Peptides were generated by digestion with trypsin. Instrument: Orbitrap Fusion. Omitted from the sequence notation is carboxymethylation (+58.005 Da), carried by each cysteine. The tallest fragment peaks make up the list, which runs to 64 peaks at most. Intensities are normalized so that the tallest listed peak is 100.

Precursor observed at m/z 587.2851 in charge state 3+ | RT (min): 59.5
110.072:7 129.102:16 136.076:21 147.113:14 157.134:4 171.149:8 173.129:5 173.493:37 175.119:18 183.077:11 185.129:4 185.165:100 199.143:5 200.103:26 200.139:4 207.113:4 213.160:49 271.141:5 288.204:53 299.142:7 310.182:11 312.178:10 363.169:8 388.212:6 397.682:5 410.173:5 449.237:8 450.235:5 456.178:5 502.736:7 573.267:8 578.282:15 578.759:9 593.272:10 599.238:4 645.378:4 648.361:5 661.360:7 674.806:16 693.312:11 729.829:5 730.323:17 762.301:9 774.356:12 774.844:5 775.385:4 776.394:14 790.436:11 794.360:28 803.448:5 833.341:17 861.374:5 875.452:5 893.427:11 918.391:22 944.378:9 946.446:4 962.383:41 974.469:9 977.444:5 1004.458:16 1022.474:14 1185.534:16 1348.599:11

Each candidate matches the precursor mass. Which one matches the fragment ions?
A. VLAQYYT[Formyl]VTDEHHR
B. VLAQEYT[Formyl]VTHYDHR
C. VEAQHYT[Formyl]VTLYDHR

Result: A, VLAQYYT[Formyl]VTDEHHR. Count the b and y ions that match: 15 for A, 6 for B and 2 for C.

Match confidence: very likely, 90%
Explained peaks:
175.119 y1
312.178 y2
449.237 y3
578.282 y4
693.312 y5
794.360 y6
397.682 y6²⁺
893.427 y7
1022.474 y8
1185.534 y9
593.272 y9²⁺
1348.599 y10
674.806 y10²⁺
774.356 y12²⁺
213.160 b2
1004.458 y8-H2O
502.736 y8-H2O²⁺
729.829 y11-H2O²⁺
730.323 y11-NH3²⁺
185.165 a2
157.134 internal-LA-CO
185.129 internal-LA
200.103 internal-AQ
363.169 internal-AQY
456.178 internal-YYT[Formyl]
110.072 Imm-H
136.076 Imm-Y